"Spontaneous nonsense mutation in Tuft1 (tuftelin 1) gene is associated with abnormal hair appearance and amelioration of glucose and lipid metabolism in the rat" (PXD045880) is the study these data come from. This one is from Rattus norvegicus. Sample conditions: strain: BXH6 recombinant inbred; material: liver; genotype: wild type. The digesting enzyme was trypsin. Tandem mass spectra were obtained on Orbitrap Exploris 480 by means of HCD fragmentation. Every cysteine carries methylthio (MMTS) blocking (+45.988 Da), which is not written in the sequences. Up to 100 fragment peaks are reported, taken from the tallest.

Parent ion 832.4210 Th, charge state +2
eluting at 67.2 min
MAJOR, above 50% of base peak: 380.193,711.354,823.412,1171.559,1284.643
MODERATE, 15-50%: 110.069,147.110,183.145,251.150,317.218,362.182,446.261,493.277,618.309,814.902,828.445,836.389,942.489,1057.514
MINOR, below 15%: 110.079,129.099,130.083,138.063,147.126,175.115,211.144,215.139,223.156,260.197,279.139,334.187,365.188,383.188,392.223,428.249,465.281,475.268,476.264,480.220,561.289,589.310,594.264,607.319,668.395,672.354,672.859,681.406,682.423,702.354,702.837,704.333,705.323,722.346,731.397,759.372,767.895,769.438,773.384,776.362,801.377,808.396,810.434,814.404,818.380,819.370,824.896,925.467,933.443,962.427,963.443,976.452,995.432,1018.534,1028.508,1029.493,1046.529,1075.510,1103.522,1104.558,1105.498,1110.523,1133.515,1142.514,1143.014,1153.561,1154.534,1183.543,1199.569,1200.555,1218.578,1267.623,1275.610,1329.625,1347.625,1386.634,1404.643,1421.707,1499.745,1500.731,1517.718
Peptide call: ELHLNDNPLGDEGLK
Match confidence: secure
Mods: none | Elemental formula: C71H114N20O26 | Monoisotopic mass: 1662.8213 Da | Mass error: +3.7 ppm | Share of listed intensity explained: 76% | Cleavages seen: 14 of 14 | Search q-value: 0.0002 | Precursor neutral mass: 1662.827 Da | Order not fixed by the main ion series: none
Ion assignments: internal PL at 211.14, a2 at 215.14, internal LH-CO at 223.16, internal LH at 251.15, y2 at 260.20, y3 at 317.22, b3-H2O at 362.18, b3 at 380.19, y4-H2O at 428.25, y4 at 446.26, a4 at 465.28, b4-H2O at 475.27, internal HLND at 480.22, b4 at 493.28, y5 at 561.29, b5-H2O at 589.31, b5 at 607.32, y6 at 618.31, y13-H2O(2+) at 702.35, b6-H2O at 704.33, b6-NH3 at 705.32, y13(2+) at 711.35, b6 at 722.35, y7 at 731.40, b14(2+) at 759.37, y14(2+) at 767.90, a7 at 808.40, y8-H2O at 810.43, b7-H2O at 818.38, b7-NH3 at 819.37, p-H2O(2+) at 823.41, y8 at 828.45, b7 at 836.39, y9-NH3 at 925.47, b8 at 933.44, y9 at 942.49, a9 at 1018.53, b9-H2O at 1028.51, b9-NH3 at 1029.49, b9 at 1046.53, y10 at 1057.51, y11-H2O at 1153.56, y11-NH3 at 1154.53, y11 at 1171.56, b11-H2O at 1200.56, b11 at 1218.58, y12-NH3 at 1267.62, y12 at 1284.64, b12 at 1347.63, b13-H2O at 1386.63, b13 at 1404.64, y13 at 1421.71, b14 at 1517.72